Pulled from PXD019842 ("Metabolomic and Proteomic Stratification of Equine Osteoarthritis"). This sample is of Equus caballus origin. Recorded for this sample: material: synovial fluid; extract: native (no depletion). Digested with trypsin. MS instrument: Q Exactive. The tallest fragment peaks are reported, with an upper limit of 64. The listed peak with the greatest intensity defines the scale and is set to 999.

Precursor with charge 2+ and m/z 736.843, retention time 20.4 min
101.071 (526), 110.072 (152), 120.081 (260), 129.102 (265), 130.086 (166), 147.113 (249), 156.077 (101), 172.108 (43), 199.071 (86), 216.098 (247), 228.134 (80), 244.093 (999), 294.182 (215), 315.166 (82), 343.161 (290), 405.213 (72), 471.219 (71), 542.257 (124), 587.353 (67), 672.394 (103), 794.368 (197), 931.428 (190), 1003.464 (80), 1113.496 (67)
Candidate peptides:
1. [Carbamidomethyl]-ADVQAHGEGQEFK, moderate, 75%
Measured neutral mass: 1471.671 Da
Labelled peaks: {"244.09": "b2", "101.07": "a1", "343.16": "b3", "129.10": "y1-H2O", "120.08": "immonium F", "147.11": "y1", "216.10": "a2", "294.18": "y2", "794.37": "y7", "931.43": "y8", "130.09": "y1-NH3", "110.07": "immonium H", "542.26": "b5", "315.17": "a3", "228.13": "int(VQ)", "405.21": "y3-H2O", "471.22": "b4", "1113.50": "y10-NH3"}